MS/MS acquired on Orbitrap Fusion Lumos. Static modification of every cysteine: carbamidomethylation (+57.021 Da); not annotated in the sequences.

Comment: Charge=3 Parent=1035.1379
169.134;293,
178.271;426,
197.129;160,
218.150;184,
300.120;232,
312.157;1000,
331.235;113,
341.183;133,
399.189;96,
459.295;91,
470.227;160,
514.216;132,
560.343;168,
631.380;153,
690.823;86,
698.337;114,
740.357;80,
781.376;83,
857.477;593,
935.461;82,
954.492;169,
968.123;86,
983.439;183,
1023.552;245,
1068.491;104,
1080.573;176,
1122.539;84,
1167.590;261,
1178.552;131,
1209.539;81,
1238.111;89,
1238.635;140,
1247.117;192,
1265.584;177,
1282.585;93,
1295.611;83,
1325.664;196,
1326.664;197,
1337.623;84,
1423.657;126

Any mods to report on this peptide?
Yes. The peptide carries the following: phosphorylation on S21.

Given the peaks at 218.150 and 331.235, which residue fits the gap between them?
The step is 113.085; leucine or isoleucine (L/I) has residue mass 113.084 and matches it.

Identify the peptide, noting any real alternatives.
SDPVDPDKEPEKEDVSASGPS[Phospho]PEATQLAK
Reliability: 99%
Other possibilities: none in contention

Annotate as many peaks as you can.
169.134 -> int. PV-CO; 197.129 -> int. PV; 218.150 -> y2; 300.120 -> b3; 312.157 -> int. DPV; 331.235 -> y3; 341.183 -> int. PDK; 399.189 -> b4; 459.295 -> y4; 470.227 -> int. PDKE; 514.216 -> b5; 560.343 -> y5; 631.380 -> y6; 698.337 -> int. PEKEDV; 857.477 -> y8; 983.439 -> b9; 1023.552 -> y10-H3PO4; 1080.573 -> y11-H3PO4; 1178.552 -> y11; 1209.539 -> b11; 1238.635 -> y13-H3PO4; 1265.584 -> y12; 1295.611 -> y24++; 1337.623 -> b12; 1423.657 -> y14